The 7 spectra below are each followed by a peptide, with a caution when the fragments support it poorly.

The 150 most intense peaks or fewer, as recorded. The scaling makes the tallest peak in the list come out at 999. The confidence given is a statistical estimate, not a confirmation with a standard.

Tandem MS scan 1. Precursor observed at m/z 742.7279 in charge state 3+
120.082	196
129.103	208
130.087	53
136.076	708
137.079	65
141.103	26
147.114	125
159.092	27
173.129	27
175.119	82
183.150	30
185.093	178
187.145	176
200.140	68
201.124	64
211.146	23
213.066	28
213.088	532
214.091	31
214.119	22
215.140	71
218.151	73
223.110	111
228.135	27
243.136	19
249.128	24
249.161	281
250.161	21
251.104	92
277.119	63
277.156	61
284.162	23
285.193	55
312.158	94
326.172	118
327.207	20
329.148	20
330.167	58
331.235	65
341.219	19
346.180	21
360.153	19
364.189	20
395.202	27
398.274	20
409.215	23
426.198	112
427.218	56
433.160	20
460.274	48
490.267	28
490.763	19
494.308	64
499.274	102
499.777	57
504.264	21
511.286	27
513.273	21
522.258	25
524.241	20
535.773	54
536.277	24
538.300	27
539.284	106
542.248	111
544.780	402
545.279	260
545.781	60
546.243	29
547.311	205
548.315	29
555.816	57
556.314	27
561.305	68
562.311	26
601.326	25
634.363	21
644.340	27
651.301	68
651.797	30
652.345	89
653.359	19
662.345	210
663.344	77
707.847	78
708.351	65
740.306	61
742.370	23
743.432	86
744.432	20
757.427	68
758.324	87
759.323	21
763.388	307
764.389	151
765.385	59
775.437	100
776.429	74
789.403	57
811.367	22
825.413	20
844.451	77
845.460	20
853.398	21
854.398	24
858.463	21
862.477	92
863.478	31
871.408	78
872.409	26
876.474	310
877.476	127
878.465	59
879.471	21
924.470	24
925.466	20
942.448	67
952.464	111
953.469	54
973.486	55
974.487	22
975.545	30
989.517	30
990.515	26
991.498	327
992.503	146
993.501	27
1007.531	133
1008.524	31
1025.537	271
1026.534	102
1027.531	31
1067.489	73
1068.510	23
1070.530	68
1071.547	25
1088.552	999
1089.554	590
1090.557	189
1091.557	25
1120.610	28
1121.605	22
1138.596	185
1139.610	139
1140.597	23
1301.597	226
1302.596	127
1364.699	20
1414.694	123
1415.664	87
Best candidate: KK[Formyl]FETLSYLPDLTDSELAK
Confidence: weak
Competing matches: K[Formyl]KFETLSYLPDLTDSELAK (very weak); [Formyl]-KKFETLSYLPDLTDSELAK (very weak)
Assigned peaks, assuming the first:
- F immonium, 120.082
- y1-H2O, 129.103
- y1-NH3, 130.087
- Y immonium, 136.076
- Y immonium iso1, 137.079
- y1, 147.114
- LP-CO internal, 183.150
- PD-CO internal, 185.093
- TL-CO internal, 187.145
- y2-H2O, 200.140
- y2-NH3, 201.124
- LP internal, 211.146
- PD internal, 213.088
- PD internal iso1, 214.091
- TL internal, 215.140
- y2, 218.151
- SY-CO internal, 223.110
- EL internal, 243.136
- YL-CO internal, 249.161
- SY internal, 251.104
- FE internal, 277.119
- YL internal, 277.156
- b2, 285.193
- DLT-H2O internal, 312.158
- LPD internal, 326.172
- DLT internal, 330.167
- y3, 331.235
- LSY-H2O internal, 346.180
- LSY internal, 364.189
- PDLT internal, 427.218
- TDSE internal, 433.160
- y4, 460.274
- b8-H2O^2, 504.264
- b8^2, 513.273
- y10-H2O^2, 535.773
- y10-H2O^2 iso1, 536.277
- PDLTD internal, 542.248
- y10^2, 544.780
- y10^2 iso1, 545.279
- y10^2 iso2, 545.781
- y5, 547.311
- y5 iso1, 548.315
- b4, 561.305
- b4 iso1, 562.311
- y11^2, 601.326
- b5-H2O, 644.340
- b6-H2O, 757.427
- y7, 763.388
- y7 iso1, 764.389
- b6, 775.437
- b7-H2O, 844.451
- b7-H2O iso1, 845.460
- y8-H2O, 858.463
- b7, 862.477
- b7 iso1, 863.478
- y8, 876.474
- y8 iso1, 877.476
- y9-H2O, 973.486
- y9-H2O iso1, 974.487
- y9, 991.498
- y9 iso1, 992.503
- y9 iso2, 993.501
- b8-H2O, 1007.531
- b8, 1025.537
- b8 iso1, 1026.534
- b8 iso2, 1027.531
- y10-H2O, 1070.530
- y10, 1088.552
- y10 iso1, 1089.554
- y10 iso2, 1090.557
- y10 iso3, 1091.557
- b9-H2O, 1120.610
- b9-H2O iso1, 1121.605
- y12, 1364.699

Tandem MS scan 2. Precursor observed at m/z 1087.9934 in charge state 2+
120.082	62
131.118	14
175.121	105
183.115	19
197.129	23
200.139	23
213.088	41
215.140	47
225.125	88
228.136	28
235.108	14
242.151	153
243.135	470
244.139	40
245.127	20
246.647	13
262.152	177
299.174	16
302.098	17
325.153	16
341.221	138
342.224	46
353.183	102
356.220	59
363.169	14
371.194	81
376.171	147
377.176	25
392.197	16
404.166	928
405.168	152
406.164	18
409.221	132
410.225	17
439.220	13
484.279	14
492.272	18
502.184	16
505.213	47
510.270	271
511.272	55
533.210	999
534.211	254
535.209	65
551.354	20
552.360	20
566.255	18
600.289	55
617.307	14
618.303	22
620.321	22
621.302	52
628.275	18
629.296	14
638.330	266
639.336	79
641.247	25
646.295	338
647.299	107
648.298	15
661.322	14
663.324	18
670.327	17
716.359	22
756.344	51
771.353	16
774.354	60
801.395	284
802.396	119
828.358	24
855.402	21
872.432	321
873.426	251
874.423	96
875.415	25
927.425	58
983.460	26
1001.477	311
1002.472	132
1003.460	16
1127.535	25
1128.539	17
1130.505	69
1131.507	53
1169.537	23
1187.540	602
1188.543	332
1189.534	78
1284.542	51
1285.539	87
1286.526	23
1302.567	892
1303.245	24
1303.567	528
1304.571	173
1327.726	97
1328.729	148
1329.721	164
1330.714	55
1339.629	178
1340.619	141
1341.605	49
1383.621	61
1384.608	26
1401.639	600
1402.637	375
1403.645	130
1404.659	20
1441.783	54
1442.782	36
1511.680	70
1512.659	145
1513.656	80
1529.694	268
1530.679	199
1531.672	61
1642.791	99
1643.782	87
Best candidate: C[Pyro-carbamidomethyl]FLELQVDGEEAYQTFSR
Confidence: moderate
Assigned peaks:
- F immonium, 120.082
- y1, 175.121
- QV-CO internal, 200.139
- LE-CO internal, 215.140
- LE-H2O internal, 225.125
- QV internal, 228.136
- AY internal, 235.108
- LQ internal, 242.151
- LE internal, 243.135
- LE internal iso1, 244.139
- y2-NH3, 245.127
- y2, 262.152
- DGE internal, 302.098
- LQV internal, 341.221
- LQV internal iso1, 342.224
- ELQ-H2O internal, 353.183
- LEL internal, 356.220
- AYQ internal, 363.169
- ELQ internal, 371.194
- a3, 376.171
- a3 iso1, 377.176
- y3-NH3, 392.197
- b3, 404.166
- b3 iso1, 405.168
- y3, 409.221
- y3 iso1, 410.225
- LELQ internal, 484.279
- a4, 505.213
- y4, 510.270
- y4 iso1, 511.272
- b4, 533.210
- b4 iso1, 534.211
- a5, 618.303
- y5-H2O, 620.321
- y5-NH3, 621.302
- y5, 638.330
- y5 iso1, 639.336
- b5, 646.295
- b5 iso1, 647.299
- b5 iso2, 648.298
- b6-H2O, 756.344
- b6, 774.354
- y6, 801.395
- y6 iso1, 802.396
- y7, 872.432
- y8-H2O, 983.460
- y8, 1001.477
- y8 iso1, 1002.472
- y10-H2O, 1169.537
- y10, 1187.540
- y10 iso1, 1188.543
- b11-H2O, 1285.539
- b11-NH3, 1286.526
- y11, 1302.567
- y11 iso1, 1303.567
- y11 iso2, 1304.571
- y12-H2O, 1383.621
- y12, 1401.639
- y12 iso1, 1402.637
- y12 iso2, 1403.645
- y12 iso3, 1404.659
- y13-H2O, 1511.680
- y13-NH3, 1512.659
- y13-NH3 iso1, 1513.656
- y13, 1529.694
- y14, 1642.791
- y14 iso1, 1643.782

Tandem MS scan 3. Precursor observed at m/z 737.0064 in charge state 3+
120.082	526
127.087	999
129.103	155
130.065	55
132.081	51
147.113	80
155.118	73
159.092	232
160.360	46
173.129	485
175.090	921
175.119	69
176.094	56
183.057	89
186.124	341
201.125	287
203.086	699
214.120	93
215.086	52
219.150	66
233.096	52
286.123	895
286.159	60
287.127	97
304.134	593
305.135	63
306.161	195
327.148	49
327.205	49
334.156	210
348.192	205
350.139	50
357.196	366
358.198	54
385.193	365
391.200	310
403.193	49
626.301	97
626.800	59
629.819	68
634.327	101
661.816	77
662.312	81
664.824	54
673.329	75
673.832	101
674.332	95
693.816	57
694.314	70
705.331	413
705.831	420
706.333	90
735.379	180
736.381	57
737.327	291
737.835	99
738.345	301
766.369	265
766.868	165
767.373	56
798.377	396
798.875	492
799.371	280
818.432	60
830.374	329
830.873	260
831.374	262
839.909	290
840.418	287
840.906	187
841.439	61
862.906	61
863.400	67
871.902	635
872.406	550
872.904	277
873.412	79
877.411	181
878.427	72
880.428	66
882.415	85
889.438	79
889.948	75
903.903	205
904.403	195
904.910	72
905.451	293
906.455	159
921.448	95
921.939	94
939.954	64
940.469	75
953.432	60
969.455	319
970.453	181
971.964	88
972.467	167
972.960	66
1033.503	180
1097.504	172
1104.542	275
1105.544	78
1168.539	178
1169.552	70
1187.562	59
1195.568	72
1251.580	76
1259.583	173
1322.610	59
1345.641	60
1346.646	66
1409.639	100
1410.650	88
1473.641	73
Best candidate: AMTVFWSAM[Oxidation]AQSM[Dioxidation]TSRPMK
Confidence: weak
Competing matches: AMTVFWSAM[Oxidation]AQSMTSRPM[Dioxidation]K (very weak)
Assigned peaks, assuming the first:
- F immonium, 120.082
- y1-H2O, 129.103
- y1, 147.113
- W immonium, 159.092
- a2, 175.090
- a2 iso1, 176.094
- b2, 203.086
- b3-H2O, 286.123
- b3-H2O iso1, 287.127
- b3, 304.134
- b3 iso1, 305.135
- TVF internal, 348.192
- y3-H2O, 357.196
- y3-H2O iso1, 358.198
- b4-H2O, 385.193
- b4, 403.193
- y12-CH4SO^2, 661.816
- y12-CH4SO^2 iso1, 662.312
- y12^2, 693.816
- y12^2 iso1, 694.314
- y14^2, 830.374
- y14^2 iso1, 830.873
- y14^2 iso2, 831.374
- y15-CH4SO^2, 871.902
- y15-CH4SO^2 iso1, 872.406
- y15-CH4SO^2 iso2, 872.904
- y15-CH4SO^2 iso3, 873.412
- y7, 882.415
- y15^2, 903.903
- y15^2 iso1, 904.403
- y15^2 iso2, 904.910
- y16^2, 953.432
- y8, 969.455
- y8 iso1, 970.453
- y9, 1097.504
- y10, 1168.539
- y10 iso1, 1169.552
- y11-CH4SO, 1251.580
- y13, 1473.641

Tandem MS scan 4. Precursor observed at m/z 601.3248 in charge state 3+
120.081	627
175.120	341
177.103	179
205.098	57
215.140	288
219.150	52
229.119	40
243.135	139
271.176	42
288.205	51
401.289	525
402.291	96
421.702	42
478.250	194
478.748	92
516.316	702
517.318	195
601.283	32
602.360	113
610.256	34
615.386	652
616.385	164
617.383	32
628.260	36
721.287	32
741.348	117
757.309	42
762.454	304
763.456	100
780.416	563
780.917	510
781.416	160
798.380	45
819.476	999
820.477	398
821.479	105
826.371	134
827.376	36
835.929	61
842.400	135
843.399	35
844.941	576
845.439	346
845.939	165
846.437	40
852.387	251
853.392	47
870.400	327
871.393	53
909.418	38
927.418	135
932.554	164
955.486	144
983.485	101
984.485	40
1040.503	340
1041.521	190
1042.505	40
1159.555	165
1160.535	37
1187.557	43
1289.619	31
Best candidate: LEGD[Dehydrated]RESTLGFVDLLR
Confidence: very weak
Competing matches: LEGDRE[Dehydrated]STLGFVDLLR (very weak); LEGDRES[Dehydrated]TLGFVDLLR (very weak); LEGDREST[Dehydrated]LGFVDLLR (very weak)
Assigned peaks, assuming the first:
- F immonium, 120.081
- y1, 175.120
- GF-CO internal, 177.103
- GF internal, 205.098
- a2, 215.140
- DL internal, 229.119
- b2, 243.135
- y2-NH3, 271.176
- y2, 288.205
- y3, 401.289
- y3 iso1, 402.291
- y4, 516.316
- y4 iso1, 517.318
- y5, 615.386
- y5 iso1, 616.385
- y5 iso2, 617.383
- y6, 762.454
- y6 iso1, 763.456
- y14^2, 780.416
- y14^2 iso1, 780.917
- y14^2 iso2, 781.416
- y7, 819.476
- y7 iso1, 820.477
- y7 iso2, 821.479
- y15-H2O^2, 835.929
- a8, 842.400
- a8 iso1, 843.399
- y15^2, 844.941
- y15^2 iso1, 845.439
- y15^2 iso2, 845.939
- y15^2 iso3, 846.437
- b8-H2O, 852.387
- b8-H2O iso1, 853.392
- b8, 870.400
- y8, 932.554
- a9, 955.486
- b9, 983.485
- b9 iso1, 984.485
- b10, 1040.503

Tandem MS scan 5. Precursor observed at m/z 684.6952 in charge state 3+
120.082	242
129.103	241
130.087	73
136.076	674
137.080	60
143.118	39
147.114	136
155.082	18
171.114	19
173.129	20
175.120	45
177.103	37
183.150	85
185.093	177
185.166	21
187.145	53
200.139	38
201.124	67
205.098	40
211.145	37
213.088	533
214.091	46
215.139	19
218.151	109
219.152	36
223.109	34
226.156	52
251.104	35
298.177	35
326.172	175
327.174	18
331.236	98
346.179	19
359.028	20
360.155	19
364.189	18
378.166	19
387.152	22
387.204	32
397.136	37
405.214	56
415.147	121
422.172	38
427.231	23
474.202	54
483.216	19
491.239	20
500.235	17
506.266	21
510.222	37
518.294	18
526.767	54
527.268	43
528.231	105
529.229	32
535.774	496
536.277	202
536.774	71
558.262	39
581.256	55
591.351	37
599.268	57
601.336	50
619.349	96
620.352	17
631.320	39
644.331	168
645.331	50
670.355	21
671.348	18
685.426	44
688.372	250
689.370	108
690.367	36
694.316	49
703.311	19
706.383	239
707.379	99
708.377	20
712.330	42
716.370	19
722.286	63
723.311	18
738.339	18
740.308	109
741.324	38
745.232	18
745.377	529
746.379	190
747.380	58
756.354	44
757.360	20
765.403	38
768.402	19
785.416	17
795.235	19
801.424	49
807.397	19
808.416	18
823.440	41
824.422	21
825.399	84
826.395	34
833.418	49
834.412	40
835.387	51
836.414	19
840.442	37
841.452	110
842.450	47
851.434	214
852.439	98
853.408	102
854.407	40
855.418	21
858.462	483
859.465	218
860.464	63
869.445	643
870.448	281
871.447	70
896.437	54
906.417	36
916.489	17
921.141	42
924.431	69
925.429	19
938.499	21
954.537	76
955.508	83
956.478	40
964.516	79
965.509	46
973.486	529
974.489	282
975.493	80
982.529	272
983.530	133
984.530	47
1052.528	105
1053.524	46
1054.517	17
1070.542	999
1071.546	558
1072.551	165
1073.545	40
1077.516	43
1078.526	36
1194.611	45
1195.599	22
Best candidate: KFETLSYLPDLTD[Dehydrated]SELAK
Confidence: very weak
Competing matches: KFETLSYLPDLTDSE[Dehydrated]LAK (very weak); KFETLSYLPDLTDS[Dehydrated]ELAK (very weak)
Assigned peaks, assuming the first:
- F immonium, 120.082
- y1-H2O, 129.103
- y1-NH3, 130.087
- Y immonium, 136.076
- Y immonium iso1, 137.080
- y1, 147.114
- LP-CO internal, 183.150
- PD-CO internal, 185.093
- TL-CO internal, 187.145
- y2-H2O, 200.139
- y2-NH3, 201.124
- LP internal, 211.145
- PD internal, 213.088
- PD internal iso1, 214.091
- TL internal, 215.139
- y2, 218.151
- y2 iso1, 219.152
- SY-CO internal, 223.109
- SY internal, 251.104
- LPD internal, 326.172
- LPD internal iso1, 327.174
- y3, 331.236
- FET-H2O internal, 360.155
- y7-H2O^2, 364.189
- FET internal, 378.166
- b3-H2O, 387.204
- b3, 405.214
- TD[Dehydrated]SE internal, 415.147
- b4, 506.266
- y10-H2O^2, 526.767
- y10-H2O^2 iso1, 527.268
- y10^2, 535.774
- y10^2 iso1, 536.277
- y10^2 iso2, 536.774
- a5, 591.351
- b5-H2O, 601.336
- b5, 619.349
- b5 iso1, 620.352
- y6, 644.331
- y6 iso1, 645.331
- b6-H2O, 688.372
- b6-H2O iso1, 689.370
- b6-H2O iso2, 690.367
- b6, 706.383
- y7, 745.377
- y7 iso1, 746.379
- y7 iso2, 747.380
- a7, 841.452
- a7 iso1, 842.450
- b7-H2O, 851.434
- b7-H2O iso1, 852.439
- y8, 858.462
- y8 iso1, 859.465
- y8 iso2, 860.464
- b7, 869.445
- b7 iso1, 870.448
- b7 iso2, 871.447
- a8, 954.537
- b8-H2O, 964.516
- y9, 973.486
- y9 iso1, 974.489
- y9 iso2, 975.493
- b8, 982.529
- b8 iso1, 983.530
- b8 iso2, 984.530
- y10-H2O, 1052.528
- y10-H2O iso1, 1053.524
- y10, 1070.542
- y10 iso1, 1071.546
- y10 iso2, 1072.551
- y10 iso3, 1073.545
- b10, 1194.611

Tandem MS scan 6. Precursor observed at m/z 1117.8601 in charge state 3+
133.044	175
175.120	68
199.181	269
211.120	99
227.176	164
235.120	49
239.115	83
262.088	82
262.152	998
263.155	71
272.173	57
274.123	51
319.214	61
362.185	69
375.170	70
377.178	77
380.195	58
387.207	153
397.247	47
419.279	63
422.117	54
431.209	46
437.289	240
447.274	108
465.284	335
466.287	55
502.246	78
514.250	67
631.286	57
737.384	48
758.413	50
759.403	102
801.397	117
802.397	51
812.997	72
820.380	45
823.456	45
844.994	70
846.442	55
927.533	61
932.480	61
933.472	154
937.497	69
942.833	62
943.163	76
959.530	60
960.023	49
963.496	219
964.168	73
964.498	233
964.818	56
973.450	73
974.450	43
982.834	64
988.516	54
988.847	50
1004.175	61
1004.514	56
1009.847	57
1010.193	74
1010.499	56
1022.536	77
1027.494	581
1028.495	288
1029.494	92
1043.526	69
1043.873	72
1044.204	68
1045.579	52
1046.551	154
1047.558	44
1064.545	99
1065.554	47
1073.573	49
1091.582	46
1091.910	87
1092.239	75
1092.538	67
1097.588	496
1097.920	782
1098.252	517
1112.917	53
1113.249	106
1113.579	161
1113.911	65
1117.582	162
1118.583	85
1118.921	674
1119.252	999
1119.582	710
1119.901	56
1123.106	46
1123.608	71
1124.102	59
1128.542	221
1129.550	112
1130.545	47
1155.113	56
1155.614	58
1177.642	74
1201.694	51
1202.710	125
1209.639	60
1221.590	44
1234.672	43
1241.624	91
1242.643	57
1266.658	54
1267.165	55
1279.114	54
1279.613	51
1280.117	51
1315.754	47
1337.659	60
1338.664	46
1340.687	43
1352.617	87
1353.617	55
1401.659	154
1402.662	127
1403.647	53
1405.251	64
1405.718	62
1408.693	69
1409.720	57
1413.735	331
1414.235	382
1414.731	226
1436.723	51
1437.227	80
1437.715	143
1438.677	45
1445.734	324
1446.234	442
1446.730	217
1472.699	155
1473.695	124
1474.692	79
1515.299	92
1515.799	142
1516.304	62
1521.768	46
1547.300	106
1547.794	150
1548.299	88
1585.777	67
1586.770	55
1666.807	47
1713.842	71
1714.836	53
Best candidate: IIC[Carbamidomethyl]TC[Carbamidomethyl]FN[Deamidated]GASNISQAGALAC[Carbamidomethyl]LTPEGLEAM[Oxidation]HK
Confidence: strong
Monoisotopic mass: 3350.5404 Da | Stretches of unproven order: T4-F6, G8-I12, S13-A15, G16-A17, P23-E24, G25-L26, M29-K31
Assigned peaks:
- C(cam) immonium, 133.044
- a2, 199.181
- b2, 227.176
- IC[Carbamidomethyl]T internal, 375.170
- b3, 387.207
- C[Carbamidomethyl]TC[Carbamidomethyl] internal, 422.117
- y3, 431.209
- y4, 502.246
- y9^2, 514.250
- y5, 631.286
- y7, 801.397
- y7 iso1, 802.397
- y9-CH4SO, 963.496
- y9-CH4SO iso1, 964.498
- y9, 1027.494
- y9 iso1, 1028.495
- y9 iso2, 1029.494
- y10-CH4SO, 1064.545
- y10-CH4SO iso1, 1065.554
- y10, 1128.542
- y10 iso1, 1129.550
- y10 iso2, 1130.545
- y24^2, 1221.590
- y11, 1241.624
- y25^2, 1279.114
- y25^2 iso1, 1279.613
- y25^2 iso2, 1280.117
- y12-CH4SO, 1337.659
- y12-CH4SO iso1, 1338.664
- b12, 1352.617
- b12 iso1, 1353.617
- y12, 1401.659
- y12 iso1, 1402.662
- y13-CH4SO, 1408.693
- y13, 1472.699
- y13 iso1, 1473.695
- y13 iso2, 1474.692
- y14, 1585.777
- y14 iso1, 1586.770
- y16, 1713.842
- y16 iso1, 1714.836

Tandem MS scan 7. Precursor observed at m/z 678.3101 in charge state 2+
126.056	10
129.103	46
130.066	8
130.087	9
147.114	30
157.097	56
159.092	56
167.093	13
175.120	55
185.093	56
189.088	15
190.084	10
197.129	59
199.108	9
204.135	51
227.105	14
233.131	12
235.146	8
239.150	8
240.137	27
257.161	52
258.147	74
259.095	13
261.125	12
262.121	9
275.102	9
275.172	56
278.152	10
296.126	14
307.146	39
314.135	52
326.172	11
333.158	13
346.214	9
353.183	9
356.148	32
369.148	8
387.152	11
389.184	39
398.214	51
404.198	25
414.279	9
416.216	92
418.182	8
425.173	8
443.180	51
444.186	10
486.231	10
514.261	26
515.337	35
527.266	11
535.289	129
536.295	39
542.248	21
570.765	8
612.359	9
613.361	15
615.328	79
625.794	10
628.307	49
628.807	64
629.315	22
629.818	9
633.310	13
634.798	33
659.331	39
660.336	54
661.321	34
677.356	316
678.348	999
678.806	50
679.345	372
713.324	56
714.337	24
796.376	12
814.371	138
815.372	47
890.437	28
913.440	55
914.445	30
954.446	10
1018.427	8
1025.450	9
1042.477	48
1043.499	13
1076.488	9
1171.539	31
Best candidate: SPEEVTGEEH[Carbamidomethyl]GK
Confidence: moderate
Assigned peaks:
- y1-H2O, 129.103
- y1-NH3, 130.087
- y1, 147.114
- a2, 157.097
- b2, 185.093
- y2, 204.135
- VTG-H2O internal, 240.137
- VTG internal, 258.147
- b3-H2O, 296.126
- b3, 314.135
- PEE internal, 356.148
- y3, 398.214
- b4-H2O, 425.173
- b4, 443.180
- b4 iso1, 444.186
- y4, 527.266
- b5, 542.248
- y11-H2O^2, 625.794
- y11^2, 634.798
- y6, 713.324
- y7, 814.371
- y7 iso1, 815.372
- y8, 913.440
- y8 iso1, 914.445
- y9-NH3, 1025.450
- y9, 1042.477
- y10, 1171.539

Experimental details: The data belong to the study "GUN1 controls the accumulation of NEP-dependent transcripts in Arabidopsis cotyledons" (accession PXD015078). Sample origin: Arabidopsis thaliana. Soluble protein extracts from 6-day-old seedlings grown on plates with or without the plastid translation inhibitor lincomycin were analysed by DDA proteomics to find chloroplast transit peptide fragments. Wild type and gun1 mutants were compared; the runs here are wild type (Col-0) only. Protein digestion was performed with trypsin. Data were collected on Q Exactive.